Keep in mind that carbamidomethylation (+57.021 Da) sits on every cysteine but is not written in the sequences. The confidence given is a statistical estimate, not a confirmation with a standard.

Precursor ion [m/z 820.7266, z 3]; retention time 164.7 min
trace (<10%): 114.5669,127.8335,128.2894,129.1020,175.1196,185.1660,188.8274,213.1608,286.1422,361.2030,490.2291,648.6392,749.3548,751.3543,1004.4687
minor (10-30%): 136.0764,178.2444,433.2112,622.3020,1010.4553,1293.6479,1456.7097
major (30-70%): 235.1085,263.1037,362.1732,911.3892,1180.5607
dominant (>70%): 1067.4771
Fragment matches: 175.1196: y(1) | 361.2030: y(2) | 751.3543: y(5) | 911.3892: y(6) | 1010.4553: y(7) | 1067.4771: y(8) | 1180.5607: y(9) | 1293.6479: y(10) | 1456.7097: y(11) | 263.1037: b(2) | 362.1732: b(3) | 433.2112: b(4) | 1004.4687: b(10) | 235.1085: a(2) | 136.0764: imm. Y
Candidate sequences:
1) DFVAVGTGQEYLLGVCENFWR: very strong, 99%
Modified residues: only the fixed ones
Monoisotopic mass: 2459.1580 Da
Mass error: -0.0 ppm
Intensity explained: 82%
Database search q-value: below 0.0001
Protein: Proteasome subunit beta type-3 (pbs-3, Q23237)
Species: Caenorhabditis elegans
Observed mass: 2459.158 Da
Stretches of unproven order: D1-F2, V5-E10, E17-F19

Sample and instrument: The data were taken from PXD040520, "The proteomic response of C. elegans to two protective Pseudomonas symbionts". The sample analysed here came from Caenorhabditis elegans. Conditions of this sample: material: whole body; genotype: wild type; treatment: Pseudomonas lurida MYb11; time: 12 h post L4 (young adult); medium: peptone-free medium plates. The digest was prepared with trypsin. Spectra were acquired by HCD fragmentation; the instrument was Orbitrap Fusion Lumos.